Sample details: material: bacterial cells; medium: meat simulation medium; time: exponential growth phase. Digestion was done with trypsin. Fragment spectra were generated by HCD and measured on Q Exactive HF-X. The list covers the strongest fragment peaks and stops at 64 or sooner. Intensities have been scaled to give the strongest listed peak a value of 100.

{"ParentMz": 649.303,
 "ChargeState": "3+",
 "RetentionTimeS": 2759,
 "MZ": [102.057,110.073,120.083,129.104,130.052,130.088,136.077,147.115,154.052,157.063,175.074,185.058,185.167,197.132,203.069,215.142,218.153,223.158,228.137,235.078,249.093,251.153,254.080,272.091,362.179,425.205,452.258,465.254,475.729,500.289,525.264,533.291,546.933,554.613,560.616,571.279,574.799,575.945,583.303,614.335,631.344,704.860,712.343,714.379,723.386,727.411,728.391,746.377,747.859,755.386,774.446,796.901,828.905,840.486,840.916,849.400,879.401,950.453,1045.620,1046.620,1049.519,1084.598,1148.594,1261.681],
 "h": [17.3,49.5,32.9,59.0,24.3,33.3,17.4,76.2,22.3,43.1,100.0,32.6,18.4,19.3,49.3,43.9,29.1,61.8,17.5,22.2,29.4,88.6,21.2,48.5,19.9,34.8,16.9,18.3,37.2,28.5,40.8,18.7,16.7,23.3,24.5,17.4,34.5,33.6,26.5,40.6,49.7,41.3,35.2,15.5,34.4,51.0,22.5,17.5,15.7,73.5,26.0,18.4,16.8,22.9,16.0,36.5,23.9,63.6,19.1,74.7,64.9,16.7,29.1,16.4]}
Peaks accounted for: 175.074 (a2); 147.115 (y1); 755.386 (y13²⁺); 1049.519 (y9); 950.453 (y8); 129.104 (y1-H2O); 631.344 (y11²⁺); 110.073 (H immonium); 203.069 (b2); 272.091 (b3-H2O); 704.860 (y12²⁺); 525.264 (y9²⁺); 475.729 (y8²⁺); 849.400 (y7); 712.343 (y6); 425.205 (y7²⁺); 574.799 (y10²⁺); 723.386 (y13-CH4SO²⁺); 130.088 (y1-NH3); 120.083 (F immonium); 185.058 (b2-H2O); 249.093 (int M[Oxidation]T); 1148.594 (y10); 218.153 (y2); 583.303 (y5); 235.078 (int SM[Oxidation]); 362.179 (int TM[Oxidation]L); 796.901 (y14-CH4SO²⁺); 746.377 (y13-H2O²⁺); 102.057 (E immonium); 452.258 (y4); 828.905 (y14²⁺); 1261.681 (y11)
Plausible peptides:
1. DSSM[Oxidation]TM[Oxidation]LVVTHEMSFAK - confident, 99%
Formula: C81H132N20O29S3 | Calculated monoisotopic mass: 1944.8631 Da | Share of listed intensity explained: 59% | Precursor neutral mass: 1944.887 Da